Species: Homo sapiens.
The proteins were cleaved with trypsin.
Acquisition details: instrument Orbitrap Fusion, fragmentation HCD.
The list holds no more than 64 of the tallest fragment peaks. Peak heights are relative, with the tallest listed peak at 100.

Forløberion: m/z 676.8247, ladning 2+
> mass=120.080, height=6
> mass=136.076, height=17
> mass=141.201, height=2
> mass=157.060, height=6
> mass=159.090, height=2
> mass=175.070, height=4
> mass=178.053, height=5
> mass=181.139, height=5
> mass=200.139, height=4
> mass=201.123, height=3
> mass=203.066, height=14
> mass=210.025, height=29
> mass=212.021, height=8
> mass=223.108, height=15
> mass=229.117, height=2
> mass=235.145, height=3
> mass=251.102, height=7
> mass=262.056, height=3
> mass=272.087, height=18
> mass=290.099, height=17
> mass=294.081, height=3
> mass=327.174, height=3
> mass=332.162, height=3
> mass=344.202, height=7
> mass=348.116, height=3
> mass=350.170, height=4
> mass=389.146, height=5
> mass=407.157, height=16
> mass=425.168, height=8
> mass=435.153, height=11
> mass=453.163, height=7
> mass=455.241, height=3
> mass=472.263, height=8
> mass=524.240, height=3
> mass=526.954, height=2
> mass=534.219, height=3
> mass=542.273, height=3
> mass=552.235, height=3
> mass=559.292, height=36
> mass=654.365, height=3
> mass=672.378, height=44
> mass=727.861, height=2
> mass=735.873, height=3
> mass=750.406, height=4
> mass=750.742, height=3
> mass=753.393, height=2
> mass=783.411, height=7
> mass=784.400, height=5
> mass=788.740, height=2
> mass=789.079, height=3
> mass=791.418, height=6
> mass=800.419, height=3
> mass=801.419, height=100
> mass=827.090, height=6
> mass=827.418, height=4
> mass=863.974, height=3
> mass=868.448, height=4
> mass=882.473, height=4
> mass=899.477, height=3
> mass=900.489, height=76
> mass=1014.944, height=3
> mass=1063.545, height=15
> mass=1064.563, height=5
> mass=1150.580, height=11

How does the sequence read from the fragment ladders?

The precursor at m/z 676.8247, charge 2+, has a neutral mass of 1351.635 Da.

From a start of water plus a proton (19.018), the y ions read from the C-terminal end:
y1 181.139: +162.121 = R(+6.02)
y2 344.202: +163.063 = Y
y3 472.263: +128.061 = Q
y4 559.292: +87.029 = S
y5 672.378: +113.086 = L/I
y6 801.419: +129.041 = E
y7 900.489: +99.070 = V
y8 1063.545: +163.056 = Y
y9 1150.580: +87.035 = S
Step from the final y ion to the whole peptide (MH+): 202.06 = a gap, perhaps A + M, or D + S

b series (read from the N-terminus; start 1.007, a proton):
b2 203.066: +202.059 = a gap, perhaps A + M, or D + S
b3 290.099: +87.033 = S
b4 453.163: +163.064 = Y
b5 552.235: +99.072 = V

So far the sequence reads {202.059}SYVELSQYR(+6.02), with masses in place of the unread parts. I and L are not distinguished.

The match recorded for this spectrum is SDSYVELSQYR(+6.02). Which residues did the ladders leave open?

SD weighs 202.059, for the gap of 202.059.
Its calculated mass is 1351.635 Da, and the precursor gives 1351.635.

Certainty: 99%
What each peak is: imm Y = 136.08, a(2) = 175.07, y(1) = 181.14, internal LS = 201.12, b(2) = 203.07, internal SY-CO = 223.11, internal VE = 229.12, internal SY = 251.10, b(3)-H2O = 272.09, b(3) = 290.10, y(2)-NH3 = 327.17, internal SYV-H2O = 332.16, y(2) = 344.20, internal SYV = 350.17, a(4) = 425.17, b(4)-H2O = 435.15, b(4) = 453.16, y(3) = 472.26, b(5)-H2O = 534.22, y(4)-NH3 = 542.27, b(5) = 552.24, y(4) = 559.29, y(5)-H2O = 654.37, y(5) = 672.38, y(6)-H2O = 783.41, y(6)-NH3 = 784.40, y(6) = 801.42, y(7)-H2O = 882.47, y(7) = 900.49, y(8) = 1063.55, y(9) = 1150.58